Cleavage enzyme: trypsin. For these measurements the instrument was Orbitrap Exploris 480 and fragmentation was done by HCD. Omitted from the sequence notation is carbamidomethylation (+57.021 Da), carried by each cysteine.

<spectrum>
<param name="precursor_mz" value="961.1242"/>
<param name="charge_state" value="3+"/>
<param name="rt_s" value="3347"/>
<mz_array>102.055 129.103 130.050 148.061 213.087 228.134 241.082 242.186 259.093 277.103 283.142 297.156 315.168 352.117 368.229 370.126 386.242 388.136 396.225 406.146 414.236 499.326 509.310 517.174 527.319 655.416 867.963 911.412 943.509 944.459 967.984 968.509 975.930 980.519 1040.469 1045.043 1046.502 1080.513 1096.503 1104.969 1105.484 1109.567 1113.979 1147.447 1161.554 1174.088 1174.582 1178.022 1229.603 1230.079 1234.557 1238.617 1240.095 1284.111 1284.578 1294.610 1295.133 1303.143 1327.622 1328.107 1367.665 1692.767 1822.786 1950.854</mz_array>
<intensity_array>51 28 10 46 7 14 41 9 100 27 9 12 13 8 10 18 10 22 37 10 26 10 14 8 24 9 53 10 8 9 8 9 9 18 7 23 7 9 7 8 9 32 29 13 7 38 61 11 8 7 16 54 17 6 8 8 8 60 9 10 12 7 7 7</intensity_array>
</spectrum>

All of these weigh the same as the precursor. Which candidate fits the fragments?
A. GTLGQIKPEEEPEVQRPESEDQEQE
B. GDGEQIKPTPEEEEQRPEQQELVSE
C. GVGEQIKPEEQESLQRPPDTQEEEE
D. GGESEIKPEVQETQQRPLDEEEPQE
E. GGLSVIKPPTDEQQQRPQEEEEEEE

The answer is GGLSVIKPPTDEQQQRPQEEEEEEE, option E. Matching b and y ions: 2 for A, 2 for B, 7 for C, 2 for D and 22 for E.

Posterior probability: 0.99
Annotated peaks: 102.055: imm(E) | 130.050: y1-H2O | 148.061: y1 | 228.134: b3 | 242.186: int IK | 259.093: y2-H2O | 277.103: y2 | 297.156: b4-H2O | 315.168: b4 | 368.229: b8-NH3++ | 386.242: a5 | 388.136: y3-H2O | 396.225: b5-H2O | 406.146: y3 | 414.236: b5 | 499.326: a6 | 509.310: b6-H2O | 517.174: y4-H2O | 527.319: b6 | 655.416: b7 | 867.963: b16++ | 980.519: b18++ | 1045.043: b19++ | 1104.969: y18-H2O++ | 1109.567: b20++ | 1113.979: y18++ | 1147.447: y9 | 1174.088: b21++ | 1174.582: b21++ 13C | 1178.022: y19++ | 1229.603: b22-H2O++ | 1230.079: b22-NH3++ | 1234.557: y20++ | 1238.617: b22++ | 1284.111: y21++ | 1294.610: b23-NH3++ | 1303.143: b23++ | 1327.622: y22++ | 1367.665: b24++